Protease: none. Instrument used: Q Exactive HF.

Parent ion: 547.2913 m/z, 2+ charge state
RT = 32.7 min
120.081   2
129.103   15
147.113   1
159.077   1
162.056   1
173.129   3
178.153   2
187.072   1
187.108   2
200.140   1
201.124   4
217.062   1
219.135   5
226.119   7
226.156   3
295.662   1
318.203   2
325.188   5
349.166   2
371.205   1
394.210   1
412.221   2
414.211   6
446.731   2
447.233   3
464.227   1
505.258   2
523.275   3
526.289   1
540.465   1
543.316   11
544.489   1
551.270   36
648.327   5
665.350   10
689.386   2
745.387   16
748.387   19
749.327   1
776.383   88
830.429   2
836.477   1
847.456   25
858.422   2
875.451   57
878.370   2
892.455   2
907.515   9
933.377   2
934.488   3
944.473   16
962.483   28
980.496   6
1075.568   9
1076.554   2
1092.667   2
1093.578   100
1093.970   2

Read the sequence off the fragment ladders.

Precursor m/z = 547.2913, charge = 2+, neutral mass = 1092.568 Da.

Reading from the C-terminal end, the y series starts at water plus a proton (19.018):
y2 219.135: +200.117 = possibly L/I + S, or T + V (order not shown)
y3 318.203: +99.068 = V
y5 543.316: +225.113 = possibly P + Q (order not shown)
y7 836.477: +293.161 = possibly H + R (order not shown)
y8 907.515: +71.038 = A
End of the y ladder to MH+: 186.06 = possibly W, or A + D, or E + G (order not shown)

b-ion ladder, read starting at the N-terminus, from a single proton (1.007):
b 187.072: +186.065 = possibly W, or A + D, or E + G (order not shown)
b 414.211: +227.139 = possibly A + R, or L/I + N, or Q + V (order not shown)
b 551.270: +137.059 = H
b 648.327: +97.057 = P
b 776.383: +128.056 = Q
b 875.451: +99.068 = V
b 962.483: +87.032 = S
Delta mass, final b ion to full peptide (MH+ minus water): 113.08 = L/I

From b 414.211, y 836.477 and the neutral mass: 156.11 = R

Together the steps give [gap 186.065]ARHPQVSL, with each open stretch written as its mass. Each L may be isoleucine.

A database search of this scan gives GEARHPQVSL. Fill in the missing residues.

- GE: calculated 186.064, observed 186.065
The whole peptide comes to 1092.568 Da, against 1092.568 measured.

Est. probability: 0.99
Assignments: y2 = 219.135 | y3 = 318.203 | y5 = 543.316 | y7 = 836.477 | y8 = 907.515 | b2 = 187.072 | b4 = 414.211 | b5 = 551.270 | b6 = 648.327 | b7 = 776.383 | b8 = 875.451 | b9 = 962.483 | y2-H2O = 201.124 | y5-NH3 = 526.289 | b8-NH3 = 858.422 | b9-H2O = 944.473 | a2 = 159.077 | a5 = 523.275 | a7 = 748.387 | a8 = 847.456 | a9 = 934.488 | parent = 1093.578 | internal-VS = 187.108 | internal-PQ = 226.119 | internal-PQV = 325.188 | internal-PQVS = 412.221